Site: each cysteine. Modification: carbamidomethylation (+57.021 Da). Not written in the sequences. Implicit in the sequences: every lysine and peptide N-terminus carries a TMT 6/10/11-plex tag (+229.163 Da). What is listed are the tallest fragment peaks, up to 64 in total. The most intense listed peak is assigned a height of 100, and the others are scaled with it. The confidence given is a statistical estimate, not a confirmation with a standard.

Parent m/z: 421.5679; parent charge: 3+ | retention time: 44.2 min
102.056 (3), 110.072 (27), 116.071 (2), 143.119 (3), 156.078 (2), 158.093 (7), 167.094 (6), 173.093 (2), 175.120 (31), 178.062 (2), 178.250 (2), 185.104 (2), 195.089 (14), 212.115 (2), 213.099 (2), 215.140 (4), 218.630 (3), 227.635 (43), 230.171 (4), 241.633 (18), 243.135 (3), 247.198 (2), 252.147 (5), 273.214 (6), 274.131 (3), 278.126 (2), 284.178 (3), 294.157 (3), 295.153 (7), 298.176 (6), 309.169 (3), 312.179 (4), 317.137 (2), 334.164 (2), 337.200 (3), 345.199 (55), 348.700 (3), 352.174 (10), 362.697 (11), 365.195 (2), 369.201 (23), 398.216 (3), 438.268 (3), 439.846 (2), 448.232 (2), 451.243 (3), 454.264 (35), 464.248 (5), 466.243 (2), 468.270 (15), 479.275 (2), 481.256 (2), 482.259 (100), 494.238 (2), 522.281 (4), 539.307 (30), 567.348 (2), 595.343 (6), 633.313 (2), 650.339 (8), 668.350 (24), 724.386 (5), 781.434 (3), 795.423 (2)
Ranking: {"DHLEAVGHR": "secure, 99%"}
Modified residues: only the fixed ones | Molecular formula: C51[13C]4H88N17[15N]O16 | Calculated monoisotopic mass: 1261.6730 Da | Mass error: +7.0 ppm | Bond coverage: 8 of 8 | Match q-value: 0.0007 | Protein: Filamentation induced by cAMP protein Fic (Dhaf_0086, B8FY50) | Residues: 132-140 | Protein's organism: Desulfitobacterium hafniense | Observed mass: 1261.682 Da | Residues the ladder does not order: none
Assigned peaks:
mz,ion
102.056,imm(E)
110.072,imm(H)
158.093,y1-NH3+
167.094,int(GH-CO)
175.120,y1+
185.104,y3++
195.089,int(GH)
215.140,int(LE-CO)
230.171,intact tag
241.633,b2++
243.135,int(LE)
294.157,int(VGH)
295.153,y2-NH3+
298.176,b3++
312.179,y2+
345.199,b1+
352.174,y3-NH3+
362.697,b4++
365.195,int(AVGH)
369.201,y3+
398.216,b5++
451.243,y4-NH3+
454.264,a2+
464.248,b2-H2O+
468.270,y4+
482.259,b2+
522.281,y5-NH3+
539.307,y5+
567.348,a3+
595.343,b3+
650.339,y6-H2O+
668.350,y6+
724.386,b4+
781.434,y7+
795.423,b5+

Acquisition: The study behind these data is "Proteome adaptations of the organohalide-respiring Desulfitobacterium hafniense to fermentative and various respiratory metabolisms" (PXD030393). The specimen is from Desulfitobacterium hafniense DCB-2. Sample details: strain: DCB-2; material: cells; extract: OFF-Gel peptide fraction; fraction: 08. The proteins underwent trypsin digestion. Precursors were fragmented using HCD; instrument: Orbitrap Fusion Lumos.